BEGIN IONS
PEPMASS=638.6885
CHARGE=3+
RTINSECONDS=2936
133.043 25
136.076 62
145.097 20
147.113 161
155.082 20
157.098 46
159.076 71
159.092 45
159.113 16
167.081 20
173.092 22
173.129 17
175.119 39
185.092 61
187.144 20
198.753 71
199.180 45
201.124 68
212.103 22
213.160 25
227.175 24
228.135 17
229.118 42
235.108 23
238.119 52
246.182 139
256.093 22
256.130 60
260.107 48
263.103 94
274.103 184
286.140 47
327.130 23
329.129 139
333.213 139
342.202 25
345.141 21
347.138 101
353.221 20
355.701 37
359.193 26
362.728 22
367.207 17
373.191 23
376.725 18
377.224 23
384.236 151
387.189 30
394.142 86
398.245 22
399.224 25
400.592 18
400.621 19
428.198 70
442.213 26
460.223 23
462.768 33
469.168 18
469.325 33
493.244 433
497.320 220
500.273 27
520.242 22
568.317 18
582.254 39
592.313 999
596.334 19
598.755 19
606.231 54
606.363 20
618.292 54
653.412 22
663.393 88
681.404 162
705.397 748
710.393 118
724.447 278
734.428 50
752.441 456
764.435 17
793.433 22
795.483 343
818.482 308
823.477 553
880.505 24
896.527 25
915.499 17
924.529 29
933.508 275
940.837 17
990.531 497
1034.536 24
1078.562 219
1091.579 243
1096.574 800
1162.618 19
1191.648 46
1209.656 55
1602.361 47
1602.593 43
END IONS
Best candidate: LNRLPSAATGDLIVC[+57.0215]SVK (very high, 99%)
Formula: C82H144N24O26S; Monoisotopic mass: 1913.0404 Da; Matched intensity: 87%; Backbone bonds with an ion: 15 of 17; Protein match: Large ribosomal subunit protein uL14 (G4V5P5); Location: 49-66
Annotated peaks: 133.043 [immonium C(cam)] | 145.097 [int(AT-CO)] | 147.113 [y1] | 155.082 [int(AT-H2O)] | 157.098 [int(PS-CO)] | 159.076 [int(SA)] | 167.081 [int(PS-H2O)] | 173.092 [int(AT)] | 185.092 [int(PS)] | 199.180 [int(LI-CO)] | 201.124 [int(DL-CO)] | 213.160 [int(IV)] | 227.175 [int(LI)] | 228.135 [b2] | 229.118 [int(DL)] | 238.119 [y4-H2O 2+] | 246.182 [y2] | 256.093 [int(TGD-H2O)] | 256.130 [int(PSA)] | 260.107 [int(VC[+57.0215])] | 274.103 [int(TGD)] | 286.140 [int(GDL)] | 329.129 [int(VC[+57.0215]S-H2O)] | 333.213 [y3] | 342.202 [int(DLI)] | 345.141 [int(ATGD)] | 347.138 [int(VC[+57.0215]S)] | 367.207 [b3-NH3] | 373.191 [int(IVC[+57.0215])] | 376.725 [b7 2+] | 384.236 [b3] | 387.189 [int(TGDL)] | 399.224 [int(GDLI)] | 460.223 [int(IVC[+57.0215]S)] | 462.768 [b9 2+] | 469.325 [a4] | 493.244 [y4] | 497.320 [b4] | 592.313 [y5] | 596.334 [b12-H2O 2+] | 653.412 [a6] | 663.393 [b6-H2O] | 681.404 [b6] | 705.397 [y6] | 724.447 [a7] | 734.428 [b7-H2O] | 752.441 [b7] | 795.483 [a8] | 818.482 [y7] | 823.477 [b8] | 896.527 [a9] | 915.499 [y8-H2O] | 924.529 [b9] | 933.508 [y8] | 990.531 [y9] | 1078.562 [b11-H2O] | 1091.579 [y10] | 1096.574 [b11] | 1162.618 [y11] | 1191.648 [b12-H2O] | 1209.656 [b12]

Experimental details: The sample material stems from Schistosoma mansoni. Sample details: material: esophageal fragment; time: adult, 45 days after mouse infection. Protease: trypsin.